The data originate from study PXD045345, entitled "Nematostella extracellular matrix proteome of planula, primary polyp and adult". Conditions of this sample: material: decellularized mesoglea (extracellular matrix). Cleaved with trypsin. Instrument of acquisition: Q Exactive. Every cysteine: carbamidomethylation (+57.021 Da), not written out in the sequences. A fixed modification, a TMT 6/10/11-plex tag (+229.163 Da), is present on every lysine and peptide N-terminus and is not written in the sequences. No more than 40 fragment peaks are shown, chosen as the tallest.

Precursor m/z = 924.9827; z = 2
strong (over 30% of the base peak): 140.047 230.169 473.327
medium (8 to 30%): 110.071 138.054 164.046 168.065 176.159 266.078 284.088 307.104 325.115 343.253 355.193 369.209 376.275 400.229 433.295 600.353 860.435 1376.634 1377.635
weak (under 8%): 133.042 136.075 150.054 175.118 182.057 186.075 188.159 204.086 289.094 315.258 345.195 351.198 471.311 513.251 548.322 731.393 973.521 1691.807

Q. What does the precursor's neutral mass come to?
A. 1847.951 Da, found by subtracting 1.00728 from the m/z and multiplying the difference by 2.

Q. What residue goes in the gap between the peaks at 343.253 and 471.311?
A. The residue matching the gap of 128.058 is glutamine (Q), residue mass 128.059.

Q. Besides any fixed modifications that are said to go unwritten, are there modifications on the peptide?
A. Modifications to report: none.

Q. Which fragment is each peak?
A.
376.275 → y1 +K
473.327 → y2 +P
343.253 → b1 +L
471.311 → b2 +Q
600.353 → b3 +E
731.393 → b4 +M
860.435 → b5 +E
973.521 → b6 +L
1376.634 → b9 +QCD
315.258 → a1
133.042 → immonium C(cam)
230.169 → intact tag

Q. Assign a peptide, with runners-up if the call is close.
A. LQEMELQCDPK
Probability: 99%

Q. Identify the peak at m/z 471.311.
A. m/z 471.311 is assigned as b2, that is, the first 2 residues (LQ), charge 1+.